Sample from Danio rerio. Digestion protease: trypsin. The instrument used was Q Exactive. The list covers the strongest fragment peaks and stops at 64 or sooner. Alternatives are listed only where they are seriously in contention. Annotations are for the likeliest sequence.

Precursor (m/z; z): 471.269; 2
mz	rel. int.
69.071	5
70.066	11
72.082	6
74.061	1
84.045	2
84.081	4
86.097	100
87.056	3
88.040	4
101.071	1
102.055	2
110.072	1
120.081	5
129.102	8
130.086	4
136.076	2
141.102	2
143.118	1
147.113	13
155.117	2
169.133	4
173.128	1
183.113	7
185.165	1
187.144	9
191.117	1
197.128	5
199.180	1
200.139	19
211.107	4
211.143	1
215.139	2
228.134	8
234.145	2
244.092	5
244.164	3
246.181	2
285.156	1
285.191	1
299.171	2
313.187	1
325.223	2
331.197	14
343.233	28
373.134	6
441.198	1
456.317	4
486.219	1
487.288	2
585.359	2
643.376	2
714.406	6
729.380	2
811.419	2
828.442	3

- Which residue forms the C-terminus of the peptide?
  K, that is, lysine.

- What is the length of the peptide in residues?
  The peptide has 8 residues.

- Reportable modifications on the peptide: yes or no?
  No modifications to list.

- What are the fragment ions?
  147.113,y1
246.181,y2
343.233,y3
456.317,y4
585.359,y5
714.406,y6
828.442,y7
228.134,b2
486.219,b4
129.102,y1-H2O
130.086,y1-NH3
325.223,y3-H2O
811.419,y7-NH3
211.107,b2-NH3
200.139,a2
169.133,internal-PV-CO
197.128,internal-PV
211.143,internal-IP
244.092,internal-NE
373.134,internal-NEE
70.066,immonium P
72.082,immonium V
84.045,immonium E-H2O
84.081,immonium K-NH3
86.097,immonium L/I
87.056,immonium N
102.055,immonium E

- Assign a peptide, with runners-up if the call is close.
  INEEIPVK
ID confidence: 99%
Likely co-fragmented peptide: NLAGVGVPSK (2+, m/z 471.27): y2 234.145, b3 299.171, y3 331.197, y5 487.288, y7 643.376